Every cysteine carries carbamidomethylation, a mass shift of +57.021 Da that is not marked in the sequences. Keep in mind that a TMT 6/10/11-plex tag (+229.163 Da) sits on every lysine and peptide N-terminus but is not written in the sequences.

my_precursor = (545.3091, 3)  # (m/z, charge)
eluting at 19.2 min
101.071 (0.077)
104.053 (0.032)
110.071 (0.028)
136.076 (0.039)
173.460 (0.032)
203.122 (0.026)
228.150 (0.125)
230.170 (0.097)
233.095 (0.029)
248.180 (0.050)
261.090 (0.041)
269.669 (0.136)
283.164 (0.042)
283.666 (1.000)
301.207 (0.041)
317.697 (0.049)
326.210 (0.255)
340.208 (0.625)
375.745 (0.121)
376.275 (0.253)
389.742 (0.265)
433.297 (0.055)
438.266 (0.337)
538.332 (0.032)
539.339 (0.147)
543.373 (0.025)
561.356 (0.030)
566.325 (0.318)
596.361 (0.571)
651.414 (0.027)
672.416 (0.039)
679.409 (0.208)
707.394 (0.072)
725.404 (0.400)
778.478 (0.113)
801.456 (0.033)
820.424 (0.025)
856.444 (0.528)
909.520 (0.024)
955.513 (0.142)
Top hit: AHQLVMEGYK (very strong)
Mods: only the fixed ones; Elemental formula: C68[13C]8H122N16[15N]2O19S; Calculated mass: 1632.9063 Da; Mass error: -0.5 ppm; Share of listed intensity explained: 84%; Cleavages seen: 9 of 9; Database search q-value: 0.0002; Protein match: Serine/threonine-protein phosphatase 4 catalytic subunit (PPP4C, P60510); Position in protein: 237-246; Taxon: Homo sapiens; Precursor neutral mass: 1632.905 Da
Annotation: imm(Q) 101.071; imm(M) 104.053; imm(H) 110.071; imm(Y) 136.076; tag ion 230.170; int ME-CO 233.095; int ME 261.090; b3++ 283.666; b1 301.207; b4++ 340.208; y1 376.275; b5++ 389.742; b2 438.266; a3 538.332; y2 539.339; b3 566.325; y3 596.361; a4 651.414; b4 679.409; y4-H2O 707.394; y4 725.404; b5 778.478; y5 856.444; b6 909.520; y6 955.513

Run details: Sample species: Homo sapiens. Conditions of this sample: material: sperm from semen; clinical group: normal. The protein sample was treated with trypsin for digestion. Fragmentation: HCD; instrument: Orbitrap Fusion.